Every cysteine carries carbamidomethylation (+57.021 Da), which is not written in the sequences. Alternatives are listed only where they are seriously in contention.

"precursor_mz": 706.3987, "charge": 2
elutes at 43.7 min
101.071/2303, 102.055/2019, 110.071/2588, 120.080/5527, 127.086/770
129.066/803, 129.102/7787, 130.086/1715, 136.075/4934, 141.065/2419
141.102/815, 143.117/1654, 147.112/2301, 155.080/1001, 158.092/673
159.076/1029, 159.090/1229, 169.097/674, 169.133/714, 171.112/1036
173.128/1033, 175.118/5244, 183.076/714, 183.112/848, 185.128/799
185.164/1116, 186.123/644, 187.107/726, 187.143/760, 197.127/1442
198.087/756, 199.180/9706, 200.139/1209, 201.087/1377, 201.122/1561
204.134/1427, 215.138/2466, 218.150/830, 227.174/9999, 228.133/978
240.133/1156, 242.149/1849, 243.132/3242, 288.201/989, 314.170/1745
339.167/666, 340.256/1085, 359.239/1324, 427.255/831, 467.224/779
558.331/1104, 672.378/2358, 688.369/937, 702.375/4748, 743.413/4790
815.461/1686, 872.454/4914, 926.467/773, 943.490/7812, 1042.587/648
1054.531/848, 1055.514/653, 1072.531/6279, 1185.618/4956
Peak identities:
175.118 → y1 +R
288.201 → y2 +I
359.239 → y3 +A
558.331 → y5 +AQ
672.378 → y6 +N
743.413 → y7 +A
872.454 → y8 +E
943.490 → y9 +A
1072.531 → y10 +E
1185.618 → y11 +L
227.174 → b2 +IL
340.256 → b3 +L
158.092 → y1-NH3
926.467 → y9-NH3
1054.531 → y10-H2O
1055.514 → y10-NH3
199.180 → a2
183.076 → int(EA-H2O)
185.128 → int(AI)
201.087 → int(EA)
215.138 → int(LE-CO)
243.132 → int(LE)
314.170 → int(LEA)
427.255 → int(LLEA)
101.071 → immonium Q
102.055 → immonium E
ID: ILLEAEANAQAIR
Confidence in the match: very high, 99%
Close rivals: none found
Chemical formula: C61H106N18O20
Calculated mass: 1410.7831 Da
Share of listed intensity explained: 56%
Protein: Band 7 domain-containing protein (PTTT1_LOCUS1349, A0A8J9SD25)
Taxon: Phaeodactylum tricornutum
Measured neutral mass: 1410.783 Da
Stretches of unproven order: A9-Q10

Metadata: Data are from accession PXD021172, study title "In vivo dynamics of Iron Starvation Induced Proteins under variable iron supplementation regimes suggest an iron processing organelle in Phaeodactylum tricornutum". Source species: Phaeodactylum tricornutum. Sample details: material: cells. Digestion enzyme: trypsin. Source instrument: Q Exactive Plus.